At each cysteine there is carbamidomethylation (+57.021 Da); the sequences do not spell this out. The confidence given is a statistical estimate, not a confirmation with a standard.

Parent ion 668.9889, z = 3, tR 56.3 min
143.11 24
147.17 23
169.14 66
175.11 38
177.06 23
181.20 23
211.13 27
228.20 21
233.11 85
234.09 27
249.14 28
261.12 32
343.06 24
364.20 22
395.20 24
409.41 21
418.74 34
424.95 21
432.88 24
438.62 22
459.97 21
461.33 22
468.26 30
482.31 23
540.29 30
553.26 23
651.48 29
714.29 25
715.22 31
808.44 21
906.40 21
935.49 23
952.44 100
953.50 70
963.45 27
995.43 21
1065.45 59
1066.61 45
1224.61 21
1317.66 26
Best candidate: M(+15.99)IEAVQN(+0.98)HIGSLNWGYR
Chance of being right: 45%
Could also be: M(+15.99)IEAVQNHIGSLN(+0.98)WGYR [35%]; M(+15.99)IEAVQ(+0.98)NHIGSLNWGYR [5%]
From protein: Thioredoxin reductase 1, cytoplasmic (TXNRD1, Q16881) | Taxon: Homo sapiens | Neutral mass: 2003.945 Da
Peak assignments, taking the likeliest candidate:
- 952.44: y8
- 233.11: a2
- 953.50: y8 isotope
- 1065.45: y9
- 1066.61: y9 isotope
- 175.11: y1
- 261.12: b2
- 1317.66: y11
- 395.20: y3
- 461.33: b4
- 808.44: y6

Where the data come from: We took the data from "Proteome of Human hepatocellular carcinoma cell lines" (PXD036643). Sample origin: Homo sapiens. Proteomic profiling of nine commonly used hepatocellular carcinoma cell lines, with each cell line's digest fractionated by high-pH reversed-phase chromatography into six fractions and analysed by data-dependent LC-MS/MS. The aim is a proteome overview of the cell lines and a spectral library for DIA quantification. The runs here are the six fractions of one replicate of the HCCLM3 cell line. Sample conditions: run type: fraction series; strain: HCCLM3; material: cultured cells; health: hepatocellular carcinoma; medium: DMEM with 10% fetal bovine serum; extract: whole-cell lysate tryptic peptides, high-pH reversed-phase fractionated; fraction: 6. Proteolytic enzyme: trypsin. Data were collected with HCD fragmentation on Q Exactive HF. Low-resolution MS/MS; allow 0.5 m/z on fragment masses.